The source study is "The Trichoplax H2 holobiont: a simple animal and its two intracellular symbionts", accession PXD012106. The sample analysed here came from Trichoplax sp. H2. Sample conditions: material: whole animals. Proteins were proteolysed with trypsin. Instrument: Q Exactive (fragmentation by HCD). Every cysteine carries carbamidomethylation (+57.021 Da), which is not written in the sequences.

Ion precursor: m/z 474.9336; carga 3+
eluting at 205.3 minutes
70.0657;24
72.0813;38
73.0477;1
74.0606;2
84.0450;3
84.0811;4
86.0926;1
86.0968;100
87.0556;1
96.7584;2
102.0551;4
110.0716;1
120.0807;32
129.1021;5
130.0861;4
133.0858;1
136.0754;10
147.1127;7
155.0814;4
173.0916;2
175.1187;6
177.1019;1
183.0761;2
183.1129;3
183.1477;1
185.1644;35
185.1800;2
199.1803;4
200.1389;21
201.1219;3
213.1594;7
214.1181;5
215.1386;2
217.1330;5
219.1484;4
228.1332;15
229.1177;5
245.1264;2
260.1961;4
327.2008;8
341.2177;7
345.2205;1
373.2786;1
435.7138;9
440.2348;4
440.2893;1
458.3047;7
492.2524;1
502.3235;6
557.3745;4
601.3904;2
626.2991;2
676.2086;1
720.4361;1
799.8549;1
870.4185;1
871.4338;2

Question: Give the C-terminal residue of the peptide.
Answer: R, that is, arginine.

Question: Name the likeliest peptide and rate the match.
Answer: {"LVNLIPFADQHR": "99%"}

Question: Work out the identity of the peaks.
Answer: 86.0968 immonium L/I, 72.0813 immonium V, 185.1644 a2, 120.0807 immonium F, 70.0657 immonium P, 200.1389 internal NL-CO, 228.1332 internal NL, 435.7138 y7^2+, 327.2008 b3, 213.1594 b2, 341.2177 internal NLI, 175.1187 y1, 214.1181 internal VN, 217.1330 internal PF-CO, 440.2348 y3, 84.0450 immonium Q-NH3, 245.1264 internal PF, 626.2991 y5, 870.4185 y7, 87.0556 immonium N, 440.2893 b4, 492.2524 y8^2+, 110.0716 immonium H

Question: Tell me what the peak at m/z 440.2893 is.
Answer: mz=440.2893; ion=b4; description=the first 4 residues (LVNL), charge 1+

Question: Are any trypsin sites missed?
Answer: None.

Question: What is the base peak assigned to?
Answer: The identity of the m/z 86.0968 peak is immonium L/I: the immonium ion of leucine or isoleucine.

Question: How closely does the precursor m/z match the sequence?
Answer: The calculated value is m/z 474.9333, and the resulting error is +0.7 ppm.